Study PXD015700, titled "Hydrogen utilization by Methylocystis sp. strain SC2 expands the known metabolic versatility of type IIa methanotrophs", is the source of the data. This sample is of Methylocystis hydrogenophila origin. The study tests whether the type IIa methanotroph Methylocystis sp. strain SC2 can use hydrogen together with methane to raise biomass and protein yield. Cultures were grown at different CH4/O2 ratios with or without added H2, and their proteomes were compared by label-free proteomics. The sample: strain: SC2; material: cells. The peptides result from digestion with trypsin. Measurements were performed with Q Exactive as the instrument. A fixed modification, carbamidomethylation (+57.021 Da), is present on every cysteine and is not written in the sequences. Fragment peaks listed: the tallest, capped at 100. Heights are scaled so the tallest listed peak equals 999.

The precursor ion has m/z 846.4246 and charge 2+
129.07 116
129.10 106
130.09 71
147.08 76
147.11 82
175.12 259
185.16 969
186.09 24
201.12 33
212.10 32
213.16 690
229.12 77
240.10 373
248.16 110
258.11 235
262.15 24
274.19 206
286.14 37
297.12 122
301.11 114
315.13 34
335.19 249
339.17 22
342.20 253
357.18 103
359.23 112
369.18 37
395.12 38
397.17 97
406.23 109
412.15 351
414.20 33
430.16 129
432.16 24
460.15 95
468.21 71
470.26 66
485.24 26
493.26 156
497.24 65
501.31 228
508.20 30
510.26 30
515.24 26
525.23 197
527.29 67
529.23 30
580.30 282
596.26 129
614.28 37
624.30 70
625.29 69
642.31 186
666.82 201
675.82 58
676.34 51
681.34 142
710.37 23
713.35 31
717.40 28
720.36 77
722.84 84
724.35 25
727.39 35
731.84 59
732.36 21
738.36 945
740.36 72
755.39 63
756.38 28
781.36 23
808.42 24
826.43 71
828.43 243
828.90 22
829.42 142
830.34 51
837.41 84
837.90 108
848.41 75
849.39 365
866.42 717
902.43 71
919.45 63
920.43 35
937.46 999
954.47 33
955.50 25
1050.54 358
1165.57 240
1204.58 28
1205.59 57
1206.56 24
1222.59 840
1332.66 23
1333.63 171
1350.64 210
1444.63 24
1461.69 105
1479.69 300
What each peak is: 937.46 y10, 185.16 a2, 738.36 y8, 1222.59 y13, 866.42 y9, 213.16 b2, 240.10 int. EQ-H2O, 849.39 y9-NH3, 1050.54 y11, 1479.69 y15, 580.30 y6, 342.20 b3, 335.19 y3, 1165.57 y12, 258.11 int. EQ, 1350.64 y14, 666.82 y14-H2O++, 642.31 b6, 1333.63 y14-NH3, 493.26 y5, 681.34 y7, 430.16 int. EQGD, 297.12 int. EQG-H2O, 301.11 int. QGD, 248.16 y2, 406.23 y4, 837.90 prec-NH3++, 129.10 y1-H2O, 1461.69 y15-H2O, 357.18 int. VEQ, 147.11 y1, 229.12 int. VE, 720.36 y8-H2O, 848.41 y9-H2O, 826.43 b8, 130.09 y1-NH3, 624.30 b6-H2O, 625.29 b6-NH3, 527.29 b5, 470.26 b4, 919.45 y10-H2O, 755.39 b7, 731.84 y15-NH3++, 675.82 y14++, 286.14 int. GDL, 920.43 y10-NH3, 315.13 int. EQG, 201.12 int. VE-CO, 414.20 int. VEQG, 510.26 b5-NH3, 1204.58 y13-H2O, 186.09 int. QG, 808.42 b8-H2O
Ranked matches:
#1 LVEQGDLAQGTSSASTK (99%)
Elemental formula: C69H118N20O29; Calculated mass: 1690.8374 Da; Precursor mass error: -1.6 ppm; Intensity explained: 76%; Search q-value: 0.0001; Precursor neutral mass: 1690.835 Da